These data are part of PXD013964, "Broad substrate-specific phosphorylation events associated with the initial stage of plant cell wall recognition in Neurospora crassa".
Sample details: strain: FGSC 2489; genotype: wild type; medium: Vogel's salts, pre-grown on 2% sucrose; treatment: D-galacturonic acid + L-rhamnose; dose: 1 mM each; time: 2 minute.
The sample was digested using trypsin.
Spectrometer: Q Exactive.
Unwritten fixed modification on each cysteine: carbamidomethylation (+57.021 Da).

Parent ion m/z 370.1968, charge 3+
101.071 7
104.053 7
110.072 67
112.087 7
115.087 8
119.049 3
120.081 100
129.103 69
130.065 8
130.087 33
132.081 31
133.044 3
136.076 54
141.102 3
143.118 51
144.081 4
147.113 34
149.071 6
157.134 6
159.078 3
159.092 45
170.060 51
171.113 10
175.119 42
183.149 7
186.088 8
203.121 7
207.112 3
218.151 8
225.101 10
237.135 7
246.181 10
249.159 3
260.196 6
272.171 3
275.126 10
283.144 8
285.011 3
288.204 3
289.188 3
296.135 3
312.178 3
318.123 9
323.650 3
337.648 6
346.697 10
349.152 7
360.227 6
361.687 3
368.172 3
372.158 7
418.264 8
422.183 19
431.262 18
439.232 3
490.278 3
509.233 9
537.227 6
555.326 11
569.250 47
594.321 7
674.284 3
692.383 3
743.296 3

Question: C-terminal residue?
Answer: Lysine (K)

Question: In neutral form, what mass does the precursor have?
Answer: M = (m/z − 1.00728) × 3 = 1107.569 Da.

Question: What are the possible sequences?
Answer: WMVHHSALK, 99%

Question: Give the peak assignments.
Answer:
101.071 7 unknown
104.053 7 immonium M
110.072 67 immonium H
112.087 7 unknown
115.087 8 unknown
119.049 3 unknown
120.081 100 unknown
129.103 69 y1-H2O
130.065 8 unknown
130.087 33 y1-NH3
132.081 31 unknown
133.044 3 unknown
136.076 54 unknown
141.102 3 unknown
143.118 51 unknown
144.081 4 unknown
147.113 34 y1
149.071 6 unknown
157.134 6 unknown
159.078 3 unknown
159.092 45 immonium W
170.060 51 unknown
171.113 10 unknown
175.119 42 unknown
183.149 7 unknown
186.088 8 unknown
203.121 7 unknown
207.112 3 unknown
218.151 8 unknown
225.101 10 unknown
237.135 7 unknown
246.181 10 unknown
249.159 3 unknown
260.196 6 y2
272.171 3 unknown
275.126 10 unknown
283.144 8 unknown
285.011 3 unknown
288.204 3 unknown
289.188 3 unknown
296.135 3 internal HSA
312.178 3 unknown
318.123 9 b2
323.650 3 unknown
337.648 6 unknown
346.697 10 y6++
349.152 7 unknown
360.227 6 unknown
361.687 3 unknown
368.172 3 internal MVH
372.158 7 unknown
418.264 8 y4
422.183 19 unknown
431.262 18 unknown
439.232 3 unknown
490.278 3 unknown
509.233 9 unknown
537.227 6 unknown
555.326 11 y5
569.250 47 unknown
594.321 7 unknown
674.284 3 unknown
692.383 3 y6
743.296 3 unknown

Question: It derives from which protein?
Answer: Aflatoxin B1 aldehyde reductase member 2 (NCU07240, V5ILS1), residues 269 to 277.

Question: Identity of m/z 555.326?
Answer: The peak at m/z 555.326 belongs to y5, i.e. the last 5 residues (HSALK), charge 1+.